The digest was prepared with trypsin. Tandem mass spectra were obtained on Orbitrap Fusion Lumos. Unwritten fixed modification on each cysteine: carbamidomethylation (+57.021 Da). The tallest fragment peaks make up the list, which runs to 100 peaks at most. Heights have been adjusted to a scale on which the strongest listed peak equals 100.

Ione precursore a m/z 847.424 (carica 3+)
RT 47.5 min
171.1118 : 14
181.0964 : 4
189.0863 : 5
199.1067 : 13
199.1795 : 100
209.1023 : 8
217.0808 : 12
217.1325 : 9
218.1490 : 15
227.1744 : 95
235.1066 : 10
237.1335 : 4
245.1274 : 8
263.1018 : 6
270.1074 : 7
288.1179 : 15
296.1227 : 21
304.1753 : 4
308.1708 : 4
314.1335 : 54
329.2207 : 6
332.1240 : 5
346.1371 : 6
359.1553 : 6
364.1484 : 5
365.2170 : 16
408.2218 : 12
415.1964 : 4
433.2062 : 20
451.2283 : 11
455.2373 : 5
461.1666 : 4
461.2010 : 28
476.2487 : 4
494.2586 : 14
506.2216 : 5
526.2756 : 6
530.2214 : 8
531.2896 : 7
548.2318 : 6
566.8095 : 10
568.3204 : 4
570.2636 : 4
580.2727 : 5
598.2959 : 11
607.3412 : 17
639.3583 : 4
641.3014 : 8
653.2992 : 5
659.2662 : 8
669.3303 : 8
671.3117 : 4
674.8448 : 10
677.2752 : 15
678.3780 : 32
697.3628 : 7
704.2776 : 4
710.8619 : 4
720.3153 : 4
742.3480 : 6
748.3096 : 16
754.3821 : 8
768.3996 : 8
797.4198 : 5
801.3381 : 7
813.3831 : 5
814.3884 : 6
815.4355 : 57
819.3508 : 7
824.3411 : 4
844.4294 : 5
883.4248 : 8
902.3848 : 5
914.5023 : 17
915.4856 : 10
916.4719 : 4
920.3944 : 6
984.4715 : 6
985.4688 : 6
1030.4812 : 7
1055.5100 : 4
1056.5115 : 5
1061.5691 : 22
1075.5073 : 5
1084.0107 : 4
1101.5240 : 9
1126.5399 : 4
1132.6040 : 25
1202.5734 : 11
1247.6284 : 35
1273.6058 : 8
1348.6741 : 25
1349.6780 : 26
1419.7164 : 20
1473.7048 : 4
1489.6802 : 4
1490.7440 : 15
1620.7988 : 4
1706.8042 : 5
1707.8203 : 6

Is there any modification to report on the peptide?
Yes, the following: deamidation on N13.

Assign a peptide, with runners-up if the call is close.
ILFPTDFSEAATN[Deamidated]AFVHALEFAK (firm)

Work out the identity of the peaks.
{"y2": 218.1490, "y3": 365.2170, "y4": 494.2586, "y5": 607.3412, "y5²⁺": 304.1753, "y6": 678.3780, "y7": 815.4355, "y7²⁺": 408.2218, "y8": 914.5023, "y9": 1061.5691, "y9²⁺": 531.2896, "y10": 1132.6040, "y10²⁺": 566.8095, "y11": 1247.6284, "y12": 1348.6741, "y12²⁺": 674.8448, "y13": 1419.7164, "y14": 1490.7440, "y20²⁺": 1084.0107, "b2": 227.1744, "y4-H2O": 476.2487, "y7-H2O": 797.4198, "y20-NH3²⁺": 1075.5073, "b16-H2O": 1707.8203, "a2": 199.1795, "int PT-CO": 171.1118, "int PT-H2O": 181.0964, "int TD-CO": 189.0863, "int PT": 199.1067, "int HA": 209.1023, "int TD": 217.0808, "int FP-CO": 217.1325, "int FS": 235.1066, "int VH": 237.1335, "int FP": 245.1274, "int DF": 263.1018, "int SEA-H2O": 270.1074, "int SEA": 288.1179, "int PTD-H2O": 296.1227, "int VHA": 308.1708, "int PTD": 314.1335, "int TDF-H2O": 346.1371, "int SEAA": 359.1553, "int TDF": 364.1484, "int N[Deamidated]AFV": 433.2062, "int HALE": 451.2283, "int AFVH": 455.2373, "int FPTD": 461.2010, "int PTDFS": 548.2318, "int PTDFSE": 677.2752, "y12+i": 1349.6780}

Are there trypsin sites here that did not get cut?
None.

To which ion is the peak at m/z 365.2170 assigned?
m/z 365.2170 is y3: the last 3 residues (FAK), charge 1+.